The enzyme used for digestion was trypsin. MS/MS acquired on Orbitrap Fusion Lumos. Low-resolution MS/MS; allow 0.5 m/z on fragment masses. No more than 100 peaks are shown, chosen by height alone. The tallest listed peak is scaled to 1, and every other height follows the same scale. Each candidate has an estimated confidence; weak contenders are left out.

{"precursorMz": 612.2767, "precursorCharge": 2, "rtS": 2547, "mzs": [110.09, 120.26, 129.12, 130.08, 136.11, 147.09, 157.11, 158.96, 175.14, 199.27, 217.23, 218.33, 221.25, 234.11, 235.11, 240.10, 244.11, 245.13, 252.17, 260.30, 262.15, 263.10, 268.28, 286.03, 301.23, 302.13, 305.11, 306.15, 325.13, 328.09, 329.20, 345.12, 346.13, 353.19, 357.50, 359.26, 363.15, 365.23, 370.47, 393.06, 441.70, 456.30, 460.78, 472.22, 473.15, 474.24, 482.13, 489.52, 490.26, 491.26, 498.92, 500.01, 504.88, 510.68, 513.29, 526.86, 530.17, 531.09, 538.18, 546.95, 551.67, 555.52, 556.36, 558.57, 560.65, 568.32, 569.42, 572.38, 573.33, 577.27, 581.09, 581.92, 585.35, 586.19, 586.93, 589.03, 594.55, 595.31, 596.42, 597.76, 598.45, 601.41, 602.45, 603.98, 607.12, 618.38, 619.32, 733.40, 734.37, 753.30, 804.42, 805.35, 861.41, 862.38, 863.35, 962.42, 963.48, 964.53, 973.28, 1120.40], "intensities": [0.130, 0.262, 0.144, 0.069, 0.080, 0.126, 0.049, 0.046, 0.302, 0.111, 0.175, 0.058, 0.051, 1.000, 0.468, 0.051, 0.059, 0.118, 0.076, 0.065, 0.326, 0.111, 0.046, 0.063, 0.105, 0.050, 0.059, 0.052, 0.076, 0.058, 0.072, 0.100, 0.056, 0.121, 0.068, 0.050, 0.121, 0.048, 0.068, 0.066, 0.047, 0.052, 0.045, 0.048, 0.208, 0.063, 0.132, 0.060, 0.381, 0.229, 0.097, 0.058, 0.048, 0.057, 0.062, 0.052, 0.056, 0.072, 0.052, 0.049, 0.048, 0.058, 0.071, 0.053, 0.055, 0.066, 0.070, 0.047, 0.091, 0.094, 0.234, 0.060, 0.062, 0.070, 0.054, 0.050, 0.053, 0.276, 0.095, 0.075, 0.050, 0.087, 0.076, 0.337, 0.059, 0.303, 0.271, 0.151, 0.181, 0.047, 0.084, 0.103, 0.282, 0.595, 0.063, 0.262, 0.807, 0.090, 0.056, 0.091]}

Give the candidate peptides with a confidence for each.
NFTGADQPSMR 0.99

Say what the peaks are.
157.11 y1-H2O, 175.14 y1, 234.11 a2, 244.11 b2-H2O, 245.13 b2-NH3, 262.15 b2, 306.15 y2, 345.12 b3-H2O, 363.15 b3, 472.22 y4-H2O, 473.15 b5-H2O or y4-NH3, 490.26 y4, 491.26 b5, 618.38 y5, 733.40 y6, 734.37 b7, 804.42 y7, 861.41 y8, 962.42 y9

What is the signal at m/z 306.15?
The ion observed at m/z 306.15 is y2. It represents the last 2 residues (MR), charge 1+.

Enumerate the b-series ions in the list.
b2, b3, b5 and b7.

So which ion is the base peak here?
Ion a2 is the peak at m/z 234.11: the first 2 residues (NF), charge 1+, minus CO.